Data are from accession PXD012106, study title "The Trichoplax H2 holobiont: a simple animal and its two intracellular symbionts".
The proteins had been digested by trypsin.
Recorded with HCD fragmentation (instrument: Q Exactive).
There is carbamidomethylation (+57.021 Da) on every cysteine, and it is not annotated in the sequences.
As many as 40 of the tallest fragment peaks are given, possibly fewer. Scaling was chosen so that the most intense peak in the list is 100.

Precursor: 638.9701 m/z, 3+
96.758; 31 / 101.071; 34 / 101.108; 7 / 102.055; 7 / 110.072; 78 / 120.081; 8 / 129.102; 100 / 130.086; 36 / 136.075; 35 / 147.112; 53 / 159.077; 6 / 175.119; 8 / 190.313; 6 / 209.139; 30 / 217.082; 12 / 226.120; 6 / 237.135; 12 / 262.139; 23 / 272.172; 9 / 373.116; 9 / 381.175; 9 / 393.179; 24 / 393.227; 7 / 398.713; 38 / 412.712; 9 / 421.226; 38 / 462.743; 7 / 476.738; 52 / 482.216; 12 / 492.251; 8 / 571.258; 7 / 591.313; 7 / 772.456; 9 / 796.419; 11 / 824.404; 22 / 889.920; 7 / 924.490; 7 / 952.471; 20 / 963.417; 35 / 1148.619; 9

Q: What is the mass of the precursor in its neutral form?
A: It comes to 1913.888 Da, via (m/z − 1.00728) × 3.

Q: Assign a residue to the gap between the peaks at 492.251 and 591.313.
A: The peaks are 99.062 apart, matching valine (V) with residue mass 99.068.

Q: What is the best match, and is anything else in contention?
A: HVRPGGGYQPDCVVMDK
Confidence: confident, 99%
Competing matches: n/a

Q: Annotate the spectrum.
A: immonium Q = 101.071, immonium K = 101.108, immonium H = 110.072, y1-18 = 129.102, y1-17 = 130.086, immonium Y = 136.075, y1 = 147.112, a2 = 209.139, int. QP = 226.120, b2 = 237.135, y2 = 262.139, int. PDC = 373.116, y3 = 393.179, b8^2 = 412.712, b9^2 = 476.738, y8^2 = 482.216, y4 = 492.251, y5 = 591.313, a8 = 796.419, b8 = 824.404, b9 = 952.471, y8 = 963.417